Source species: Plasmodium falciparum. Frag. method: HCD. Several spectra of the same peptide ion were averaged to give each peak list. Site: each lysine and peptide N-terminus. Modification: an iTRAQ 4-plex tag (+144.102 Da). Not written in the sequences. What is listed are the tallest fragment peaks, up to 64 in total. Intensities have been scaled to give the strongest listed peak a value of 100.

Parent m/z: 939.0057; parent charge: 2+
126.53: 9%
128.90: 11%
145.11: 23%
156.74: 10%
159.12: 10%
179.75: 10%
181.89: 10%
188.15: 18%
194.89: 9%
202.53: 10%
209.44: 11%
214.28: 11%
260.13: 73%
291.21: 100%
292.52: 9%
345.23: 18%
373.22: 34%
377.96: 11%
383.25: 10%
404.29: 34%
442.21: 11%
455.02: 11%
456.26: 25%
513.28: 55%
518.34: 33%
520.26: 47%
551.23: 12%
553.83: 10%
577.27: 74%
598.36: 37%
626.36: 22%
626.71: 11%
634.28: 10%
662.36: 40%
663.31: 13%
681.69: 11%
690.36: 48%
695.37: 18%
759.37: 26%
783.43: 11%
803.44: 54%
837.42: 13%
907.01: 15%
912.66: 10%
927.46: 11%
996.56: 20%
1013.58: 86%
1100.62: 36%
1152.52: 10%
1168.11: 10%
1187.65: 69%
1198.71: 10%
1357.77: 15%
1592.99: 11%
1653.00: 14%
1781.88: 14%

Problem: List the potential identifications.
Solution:
1. DLM[+15.9949]GISSPLGNNNIK: very high, 99%

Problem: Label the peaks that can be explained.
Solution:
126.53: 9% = none
128.90: 11% = none
145.11: 23% = tag ion
156.74: 10% = none
159.12: 10% = none
179.75: 10% = none
181.89: 10% = none
188.15: 18% = none
194.89: 9% = none
202.53: 10% = none
209.44: 11% = none
214.28: 11% = none
260.13: 73% = b1+
291.21: 100% = y1+
292.52: 9% = none
345.23: 18% = a2+
373.22: 34% = b2+
377.96: 11% = none
383.25: 10% = none
404.29: 34% = y2+
442.21: 11% = none
455.02: 11% = none
456.26: 25% = b3-CH4SO+
513.28: 55% = b4-CH4SO+
518.34: 33% = y3+
520.26: 47% = b3+
551.23: 12% = none
553.83: 10% = none
577.27: 74% = b4+
598.36: 37% = none
626.36: 22% = b5-CH4SO+
626.71: 11% = none
634.28: 10% = none
662.36: 40% = a5+
663.31: 13% = none
681.69: 11% = none
690.36: 48% = b5+
695.37: 18% = none
759.37: 26% = b6-H2O+
783.43: 11% = none
803.44: 54% = y6+
837.42: 13% = none
907.01: 15% = precursor-CH4SO++
912.66: 10% = none
927.46: 11% = none
996.56: 20% = y8-NH3+
1013.58: 86% = y8+
1100.62: 36% = y9+
1152.52: 10% = none
1168.11: 10% = none
1187.65: 69% = y10+
1198.71: 10% = none
1357.77: 15% = y12+
1592.99: 11% = none
1653.00: 14% = none
1781.88: 14% = none